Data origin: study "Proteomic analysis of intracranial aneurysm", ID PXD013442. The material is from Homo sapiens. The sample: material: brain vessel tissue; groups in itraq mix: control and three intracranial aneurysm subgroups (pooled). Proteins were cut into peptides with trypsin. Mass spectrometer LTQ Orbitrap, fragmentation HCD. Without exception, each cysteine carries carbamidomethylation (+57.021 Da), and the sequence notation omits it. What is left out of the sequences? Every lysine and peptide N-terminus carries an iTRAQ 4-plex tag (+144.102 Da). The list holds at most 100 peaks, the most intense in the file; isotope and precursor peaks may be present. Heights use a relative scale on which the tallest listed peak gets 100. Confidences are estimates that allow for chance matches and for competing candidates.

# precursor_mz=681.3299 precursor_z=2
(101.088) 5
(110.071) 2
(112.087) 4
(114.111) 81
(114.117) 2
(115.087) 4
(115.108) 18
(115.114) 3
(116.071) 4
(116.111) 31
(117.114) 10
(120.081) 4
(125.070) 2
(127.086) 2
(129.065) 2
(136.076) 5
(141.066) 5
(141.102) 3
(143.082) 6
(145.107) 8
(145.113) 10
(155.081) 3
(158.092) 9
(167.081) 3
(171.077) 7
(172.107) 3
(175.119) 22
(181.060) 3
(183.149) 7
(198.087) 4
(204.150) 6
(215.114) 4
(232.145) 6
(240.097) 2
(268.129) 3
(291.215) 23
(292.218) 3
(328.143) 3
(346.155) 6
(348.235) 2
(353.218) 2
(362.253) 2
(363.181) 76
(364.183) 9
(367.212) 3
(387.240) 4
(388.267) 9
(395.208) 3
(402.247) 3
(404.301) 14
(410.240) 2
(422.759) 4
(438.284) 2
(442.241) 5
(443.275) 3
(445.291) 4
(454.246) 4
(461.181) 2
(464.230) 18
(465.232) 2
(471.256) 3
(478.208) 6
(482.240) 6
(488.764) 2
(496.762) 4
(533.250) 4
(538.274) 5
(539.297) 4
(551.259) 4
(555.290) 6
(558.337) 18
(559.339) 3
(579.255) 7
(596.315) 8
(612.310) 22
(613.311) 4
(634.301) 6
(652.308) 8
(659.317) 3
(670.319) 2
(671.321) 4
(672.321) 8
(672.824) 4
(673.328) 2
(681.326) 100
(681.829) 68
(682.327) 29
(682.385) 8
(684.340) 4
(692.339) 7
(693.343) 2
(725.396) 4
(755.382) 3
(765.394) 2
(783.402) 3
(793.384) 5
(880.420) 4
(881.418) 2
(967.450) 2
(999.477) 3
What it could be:
  SYSSTLTDMGR - 0.99
Modified residues: only the fixed ones
Elemental formula: C53[13C]3H92N15[15N]O21S
Calculated mass: 1360.6415 Da
Precursor mass error: +2.8 ppm
Intensity explained: 67%
Measured neutral mass: 1360.645 Da
Assignments: 681.326 = precursor^2, 114.111 = reporter, 363.181 = y3, 681.829 = precursor^2 M+1, 116.111 = reporter, 682.327 = precursor^2 M+2, 175.119 = y1, 464.230 = b3-18, 115.108 = reporter, 117.114 = reporter, 158.092 = y1-17, 364.183 = y3 M+1, 672.321 = precursor-18^2, 652.308 = b5-18, 692.339 = y6, 579.255 = y5, 482.240 = b3, 232.145 = b1, 478.208 = y4, 346.155 = y3-17, 793.384 = y7, 136.076 = immonium Y, 672.824 = precursor-18^2 M+1, 551.259 = b4-18, 454.246 = a3, 112.087 = immonium R-17, 215.114 = y2-17, 880.420 = y8, 115.114 = reporter, 783.402 = b6, 367.212 = a2, 395.208 = b2, 999.477 = b8, 465.232 = b3-18 M+1, 967.450 = y9, 693.343 = y6 M+1, 673.328 = precursor-18^2 M+2, 461.181 = y4-17, 881.418 = y8 M+1, 670.319 = b5, 765.394 = b6-18, 114.117 = reporter